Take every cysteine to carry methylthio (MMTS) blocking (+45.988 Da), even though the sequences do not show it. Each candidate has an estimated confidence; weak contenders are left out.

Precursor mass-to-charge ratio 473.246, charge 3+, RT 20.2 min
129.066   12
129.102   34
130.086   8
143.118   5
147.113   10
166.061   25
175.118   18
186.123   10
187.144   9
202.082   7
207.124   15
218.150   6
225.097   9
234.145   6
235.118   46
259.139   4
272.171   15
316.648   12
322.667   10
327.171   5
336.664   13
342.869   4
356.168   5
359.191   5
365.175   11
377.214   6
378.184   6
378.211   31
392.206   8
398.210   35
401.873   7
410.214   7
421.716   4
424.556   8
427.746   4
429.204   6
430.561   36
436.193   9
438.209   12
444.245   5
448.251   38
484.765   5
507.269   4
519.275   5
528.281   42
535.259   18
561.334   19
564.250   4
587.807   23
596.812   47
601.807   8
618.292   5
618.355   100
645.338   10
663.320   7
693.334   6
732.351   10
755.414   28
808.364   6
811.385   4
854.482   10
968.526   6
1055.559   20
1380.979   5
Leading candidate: GAPHSNVHGIATTR (almost certain)
Modified residues: none
Formula: C59H96N22O19
Explained intensity: 69%
Taxon: Marchantia polymorpha
Stretches of unproven order: G1-A2
Assigned peaks: b2 = 129.066 | y1 = 175.118 | internal-SN = 202.082 | internal-PH-CO = 207.124 | internal-HS = 225.097 | internal-PH = 235.118 | y2-NH3 = 259.139 | y3 = 377.214 | y7^2 = 378.211 | y11^3 = 398.210 | y8^2 = 427.746 | b9^2 = 429.204 | y12^3 = 430.561 | internal-PHSN = 436.193 | internal-HSNV = 438.209 | y4 = 448.251 | y9^2 = 484.765 | y10-H2O^2 = 519.275 | y10^2 = 528.281 | internal-PHSNV = 535.259 | y5 = 561.334 | b6 = 564.250 | y11-H2O^2 = 587.807 | y11^2 = 596.812 | y6 = 618.355 | y12^2 = 645.338 | b7 = 663.320 | y7 = 755.414 | y8 = 854.482 | y9 = 968.526 | y10 = 1055.559

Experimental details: The sample was sourced from Marchantia polymorpha. The peptides result from digestion with trypsin. Instrument used: Orbitrap Exploris 480. Fragmentation used: HCD.